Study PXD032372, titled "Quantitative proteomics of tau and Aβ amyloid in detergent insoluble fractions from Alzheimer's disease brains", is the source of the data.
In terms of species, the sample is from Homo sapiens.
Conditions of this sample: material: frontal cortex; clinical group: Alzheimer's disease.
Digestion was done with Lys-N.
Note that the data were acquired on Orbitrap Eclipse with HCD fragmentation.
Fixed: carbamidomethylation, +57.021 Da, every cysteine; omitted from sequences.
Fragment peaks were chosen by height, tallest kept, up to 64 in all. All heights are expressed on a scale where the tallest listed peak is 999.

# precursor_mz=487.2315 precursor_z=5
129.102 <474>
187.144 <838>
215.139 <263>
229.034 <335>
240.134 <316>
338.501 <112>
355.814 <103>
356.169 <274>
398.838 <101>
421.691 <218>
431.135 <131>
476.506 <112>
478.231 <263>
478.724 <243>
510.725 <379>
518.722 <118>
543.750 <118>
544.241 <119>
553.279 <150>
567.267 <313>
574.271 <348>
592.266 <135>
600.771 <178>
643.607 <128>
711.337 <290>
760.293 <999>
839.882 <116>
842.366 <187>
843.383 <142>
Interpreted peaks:
- 574.271: y4
- 711.337: y5 +H
- 356.169: y5++
- 842.366: y6 +M
- 421.691: y6++
- 478.231: y7++ +L
- 543.750: y8++ +M
- 600.771: y9++ +N
- 510.725: b8++
- 567.267: b9++ +I
- 592.266: y9-NH3++
- 240.134: b2-H2O
- 760.293: b6-NH3
Putative peptide: KEPDCFKDIVNMLMHHDRF
Confidence: good, 90%
Close rivals: none in contention
Formula: C106H162N30O30S3
Theoretical neutral mass: 2431.1235 Da
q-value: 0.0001
Species: Homo sapiens
Precursor neutral mass: 2431.121 Da
Order taken from the database: K1-D8, H16-F19